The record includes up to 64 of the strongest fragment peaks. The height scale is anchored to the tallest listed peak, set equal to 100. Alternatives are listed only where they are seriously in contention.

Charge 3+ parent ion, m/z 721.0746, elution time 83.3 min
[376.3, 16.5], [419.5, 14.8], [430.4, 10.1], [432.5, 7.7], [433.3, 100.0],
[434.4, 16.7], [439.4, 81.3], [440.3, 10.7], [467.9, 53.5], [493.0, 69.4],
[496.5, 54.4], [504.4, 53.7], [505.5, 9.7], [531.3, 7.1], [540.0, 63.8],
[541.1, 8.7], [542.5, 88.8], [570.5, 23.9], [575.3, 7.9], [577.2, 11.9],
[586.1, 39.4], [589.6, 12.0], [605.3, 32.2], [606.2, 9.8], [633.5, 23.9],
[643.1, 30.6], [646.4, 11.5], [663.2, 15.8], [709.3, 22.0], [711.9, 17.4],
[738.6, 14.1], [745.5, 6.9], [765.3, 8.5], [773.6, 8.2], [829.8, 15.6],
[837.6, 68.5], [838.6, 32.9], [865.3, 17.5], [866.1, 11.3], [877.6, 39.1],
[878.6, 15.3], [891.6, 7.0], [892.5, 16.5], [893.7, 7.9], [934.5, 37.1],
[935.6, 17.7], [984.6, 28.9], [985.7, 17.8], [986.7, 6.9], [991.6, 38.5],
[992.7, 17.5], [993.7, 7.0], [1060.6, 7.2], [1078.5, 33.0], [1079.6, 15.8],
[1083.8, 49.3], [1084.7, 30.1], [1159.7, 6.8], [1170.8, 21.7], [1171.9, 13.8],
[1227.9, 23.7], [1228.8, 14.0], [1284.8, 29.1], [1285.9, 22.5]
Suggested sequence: [TMT6plex]-LNIPAVFVSGGPM[Oxidation]EAGK[TMT6plex], confident, 99%
Mods: a TMT 6/10/11-plex tag on the N-terminus, oxidation on M13 and a TMT 6/10/11-plex tag on K17
Calculated mass: 2160.2019 Da
Matched intensity: 81%
Backbone bonds with an ion: 12 of 16
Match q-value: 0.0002
Protein match: Dihydroxy-acid dehydratase (ilvD, Q31QL1)
Organism: Synechococcus elongatus
Precursor neutral mass: 2160.202 Da
Annotation:
y1 376.3
y2 433.3
y2 M+1 434.4
b2-H2O or y6++ 439.4
y7++ 467.9
y8++ 496.5
y3 504.4
y3 M+1 505.5
y9++ 540.0
b8++ or a3 542.5
b3 570.5
b9++ 586.1
y10++ 589.6
y4 633.5
b11++ 643.1
y11++ 663.2
b5 738.6
b13++ 765.3
b14++ 829.8
b6 837.6
b6 M+1 838.6
b15++ 865.3
y6 877.6
y6 M+1 878.6
y7 934.5
y7 M+1 935.6
b7 984.6
b7 M+1 985.7
y8 991.6
y8 M+1 992.7
y9-H2O 1060.6
y9 1078.5
y9 M+1 1079.6
b8 1083.8
b8 M+1 1084.7
y10-H2O 1159.7
b9 1170.8
b9 M+1 1171.9
b10 1227.9
b10 M+1 1228.8
b11 1284.8
b11 M+1 1285.9

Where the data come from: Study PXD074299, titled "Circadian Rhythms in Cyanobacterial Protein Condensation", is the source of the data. The sample under study is from Synechococcus elongatus PCC 7942 = FACHB-805. Recorded for this sample: strain: PCC 7942; time: dusk; extract: insoluble pellet fraction. Protein cleavage by trypsin. How were the spectra acquired? On Orbitrap Fusion Lumos, using CID. Fragments were measured at unit resolution, so match them within 0.5 m/z.